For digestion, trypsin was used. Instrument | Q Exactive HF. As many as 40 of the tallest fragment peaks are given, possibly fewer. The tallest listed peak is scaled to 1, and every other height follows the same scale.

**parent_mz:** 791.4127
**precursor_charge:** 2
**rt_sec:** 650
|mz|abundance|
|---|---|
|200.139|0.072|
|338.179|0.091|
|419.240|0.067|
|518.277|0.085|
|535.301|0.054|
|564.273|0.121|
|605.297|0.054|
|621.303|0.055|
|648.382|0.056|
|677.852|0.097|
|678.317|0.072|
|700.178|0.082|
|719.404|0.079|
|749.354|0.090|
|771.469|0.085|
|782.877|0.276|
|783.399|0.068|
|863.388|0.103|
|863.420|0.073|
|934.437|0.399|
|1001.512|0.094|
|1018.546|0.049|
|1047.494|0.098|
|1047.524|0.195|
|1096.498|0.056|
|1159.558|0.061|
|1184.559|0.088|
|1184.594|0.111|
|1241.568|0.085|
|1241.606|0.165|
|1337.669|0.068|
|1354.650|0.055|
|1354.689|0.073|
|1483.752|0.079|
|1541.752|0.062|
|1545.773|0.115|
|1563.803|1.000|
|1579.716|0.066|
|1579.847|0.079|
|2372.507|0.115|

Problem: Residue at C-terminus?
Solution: Arginine, i.e. R.

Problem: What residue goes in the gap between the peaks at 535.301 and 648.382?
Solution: With a residue mass of 113.084, leucine or isoleucine (L/I) matches the gap of 113.081.

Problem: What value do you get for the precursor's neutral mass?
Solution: 1580.811 Da = 2 × (m/z − 1.00728).

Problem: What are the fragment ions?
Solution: 338.179: y2 +YR; 564.273: y4 +PE; 678.317: y5 +N; 749.354: y6 +A; 863.388: y7 +N; 934.437: y8 +A; 1047.524: y9 +L; 1184.594: y10 +H; 1241.606: y11 +G; 621.303: y11++; 1354.689: y12 +I; 677.852: y12++; 535.301: b5; 648.382: b6 +L; 1018.546: b10; 1337.669: y12-NH3; 518.277: b5-NH3; 1001.512: b10-NH3; 200.139: a2

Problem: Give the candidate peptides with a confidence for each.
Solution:
1. QVIGHLANANPEYR [near certain, 99%]

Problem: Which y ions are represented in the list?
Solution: y2, y4, y5, y6, y7, y8, y9, y10, y11 and y12.

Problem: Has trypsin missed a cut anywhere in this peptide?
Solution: None present.